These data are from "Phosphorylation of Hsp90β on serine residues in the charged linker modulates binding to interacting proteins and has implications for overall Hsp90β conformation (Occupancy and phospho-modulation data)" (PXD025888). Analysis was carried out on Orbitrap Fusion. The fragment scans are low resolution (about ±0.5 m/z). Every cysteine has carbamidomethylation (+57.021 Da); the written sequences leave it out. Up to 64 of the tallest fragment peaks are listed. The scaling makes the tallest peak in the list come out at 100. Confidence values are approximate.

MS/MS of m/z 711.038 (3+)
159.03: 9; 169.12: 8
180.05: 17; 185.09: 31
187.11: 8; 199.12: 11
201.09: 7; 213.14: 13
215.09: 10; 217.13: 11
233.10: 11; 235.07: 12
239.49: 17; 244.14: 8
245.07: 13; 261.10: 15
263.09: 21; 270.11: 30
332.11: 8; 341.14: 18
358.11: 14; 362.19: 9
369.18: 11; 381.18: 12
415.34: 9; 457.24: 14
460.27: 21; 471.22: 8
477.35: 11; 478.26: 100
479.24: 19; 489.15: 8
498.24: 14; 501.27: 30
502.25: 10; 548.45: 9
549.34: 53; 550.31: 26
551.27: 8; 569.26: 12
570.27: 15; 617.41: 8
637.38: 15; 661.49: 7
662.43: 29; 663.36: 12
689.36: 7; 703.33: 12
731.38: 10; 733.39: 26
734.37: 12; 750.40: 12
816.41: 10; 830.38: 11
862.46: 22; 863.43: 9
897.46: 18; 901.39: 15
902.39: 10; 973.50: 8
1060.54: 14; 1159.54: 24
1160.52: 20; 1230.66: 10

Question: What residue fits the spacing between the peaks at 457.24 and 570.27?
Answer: The interval measures 113.03 and matches leucine or isoleucine (L/I), residue mass 113.08.

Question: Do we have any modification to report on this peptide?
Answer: Yes, report a heavy SILAC label on R20.

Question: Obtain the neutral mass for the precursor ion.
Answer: Mass (neutral) 2130.092 Da, computed as (m/z − 1.00728) × 3.

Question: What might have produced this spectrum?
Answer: LVDELMEAPGDVEALAPPVR[Label:13C(6)15N(4)], 99%

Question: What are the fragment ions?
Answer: 185.09 y1; 213.14 b2; 332.11 y6²⁺; 381.18 y3; 457.24 b4; 460.27 y4-H2O; 478.26 y4; 479.24 y4 M+1; 549.34 y5; 550.31 y5 M+1; 570.27 b5; 662.43 y6; 663.36 y6 M+1; 733.39 y7; 734.37 y7 M+1; 830.38 b7; 862.46 y8; 863.43 y8 M+1; 901.39 b8; 1230.66 y12

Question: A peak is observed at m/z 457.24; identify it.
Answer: m/z 457.24 represents b4, namely the first 4 residues (LVDE), charge 1+.

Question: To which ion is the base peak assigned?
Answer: At m/z 478.26: y4, corresponding to the last 4 residues (PPVR), charge 1+.

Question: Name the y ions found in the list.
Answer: y1, y3, y4, y5, y6, y7, y8 and y12.